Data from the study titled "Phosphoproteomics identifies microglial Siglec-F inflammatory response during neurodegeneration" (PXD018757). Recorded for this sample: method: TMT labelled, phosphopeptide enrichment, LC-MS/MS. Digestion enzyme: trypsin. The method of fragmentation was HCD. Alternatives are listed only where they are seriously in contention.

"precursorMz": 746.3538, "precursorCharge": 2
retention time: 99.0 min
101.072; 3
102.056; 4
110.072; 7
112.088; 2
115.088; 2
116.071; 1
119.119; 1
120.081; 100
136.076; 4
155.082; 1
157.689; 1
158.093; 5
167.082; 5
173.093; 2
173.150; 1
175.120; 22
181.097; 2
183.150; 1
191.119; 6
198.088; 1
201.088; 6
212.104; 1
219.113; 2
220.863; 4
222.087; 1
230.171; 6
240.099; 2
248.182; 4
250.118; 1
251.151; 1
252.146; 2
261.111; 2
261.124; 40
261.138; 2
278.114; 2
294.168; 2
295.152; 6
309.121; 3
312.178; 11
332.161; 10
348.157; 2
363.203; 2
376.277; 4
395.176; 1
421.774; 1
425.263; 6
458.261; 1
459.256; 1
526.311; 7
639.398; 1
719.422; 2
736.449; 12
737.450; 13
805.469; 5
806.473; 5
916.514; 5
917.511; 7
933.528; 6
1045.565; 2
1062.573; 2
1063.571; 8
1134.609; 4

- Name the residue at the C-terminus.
  R, arginine.

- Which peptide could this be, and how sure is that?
  - (ac)-AFAEQS(ph)PLTLHR: 99%

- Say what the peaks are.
  - imm. F, 120.081
- b2, 261.124
- y1, 175.120
- y6, 736.449
- y2, 312.178
- b3, 332.161
- y4, 526.311
- imm. H, 110.072
- y8-H3PO4, 933.528
- y3, 425.263
- y2-NH3, 295.152
- int AE, 201.088
- int FA-CO, 191.119
- y1-NH3, 158.093
- y7-H3PO4, 805.469
- imm. E, 102.056
- imm. Q, 101.072
- int AE-CO, 173.093
- int FA, 219.113
- y9-H3PO4, 1062.573
- imm. R-NH3, 112.088
- int FAE, 348.157
- y6-NH3, 719.422
- y2-H2O, 294.168
- int LH, 251.151
- y5, 639.398

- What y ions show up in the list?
  y1, y2, y3, y4, y5 and y6.